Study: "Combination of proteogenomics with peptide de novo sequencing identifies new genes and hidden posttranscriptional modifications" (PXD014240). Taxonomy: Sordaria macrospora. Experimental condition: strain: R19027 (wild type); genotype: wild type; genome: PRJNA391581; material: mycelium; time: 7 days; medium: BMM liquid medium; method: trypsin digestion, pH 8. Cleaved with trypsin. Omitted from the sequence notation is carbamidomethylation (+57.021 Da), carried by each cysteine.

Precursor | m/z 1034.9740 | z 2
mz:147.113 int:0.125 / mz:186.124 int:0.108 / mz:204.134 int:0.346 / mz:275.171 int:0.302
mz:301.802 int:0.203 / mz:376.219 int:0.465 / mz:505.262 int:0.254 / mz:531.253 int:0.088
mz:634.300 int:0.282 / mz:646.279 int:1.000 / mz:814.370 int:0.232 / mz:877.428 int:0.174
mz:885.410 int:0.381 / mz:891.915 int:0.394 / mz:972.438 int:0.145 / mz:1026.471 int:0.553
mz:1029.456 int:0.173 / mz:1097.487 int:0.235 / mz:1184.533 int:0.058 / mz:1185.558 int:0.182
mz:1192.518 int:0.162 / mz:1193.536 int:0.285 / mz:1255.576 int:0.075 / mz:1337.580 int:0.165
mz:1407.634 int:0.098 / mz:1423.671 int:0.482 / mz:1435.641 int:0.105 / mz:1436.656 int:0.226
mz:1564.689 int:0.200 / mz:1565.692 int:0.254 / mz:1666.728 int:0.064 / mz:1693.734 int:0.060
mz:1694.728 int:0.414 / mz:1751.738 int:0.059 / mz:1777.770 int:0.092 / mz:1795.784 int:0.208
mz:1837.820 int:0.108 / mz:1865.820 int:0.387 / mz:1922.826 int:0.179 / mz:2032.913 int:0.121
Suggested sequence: ASESRDPAASGYGSVEETAGK (0.99)
Molecular formula: C84H133N25O36; Calculated monoisotopic mass: 2067.9345 Da; Backbone bonds with an ion: 13 of 20; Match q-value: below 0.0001
Ions assigned:
mz:147.113 int:0.125 y1 / mz:186.124 int:0.108 y2-H2O / mz:204.134 int:0.346 y2 / mz:275.171 int:0.302 y3
mz:301.802 int:0.203 ? / mz:376.219 int:0.465 y4 / mz:505.262 int:0.254 y5 / mz:531.253 int:0.088 b5
mz:634.300 int:0.282 y6 / mz:646.279 int:1.000 b6 / mz:814.370 int:0.232 b8 / mz:877.428 int:0.174 y9
mz:885.410 int:0.381 b9 / mz:891.915 int:0.394 ? / mz:972.438 int:0.145 b10 / mz:1026.471 int:0.553 p-NH3++
mz:1029.456 int:0.173 b11 / mz:1097.487 int:0.235 ? / mz:1184.533 int:0.058 y12 / mz:1185.558 int:0.182 ?
mz:1192.518 int:0.162 b12 / mz:1193.536 int:0.285 ? / mz:1255.576 int:0.075 y13 / mz:1337.580 int:0.165 ?
mz:1407.634 int:0.098 ? / mz:1423.671 int:0.482 y15 / mz:1435.641 int:0.105 b15 / mz:1436.656 int:0.226 ?
mz:1564.689 int:0.200 b16 / mz:1565.692 int:0.254 b16 isotope / mz:1666.728 int:0.064 ? / mz:1693.734 int:0.060 b17
mz:1694.728 int:0.414 ? / mz:1751.738 int:0.059 ? / mz:1777.770 int:0.092 b18-NH3 / mz:1795.784 int:0.208 ?
mz:1837.820 int:0.108 a19 / mz:1865.820 int:0.387 b19 / mz:1922.826 int:0.179 b20 / mz:2032.913 int:0.121 ?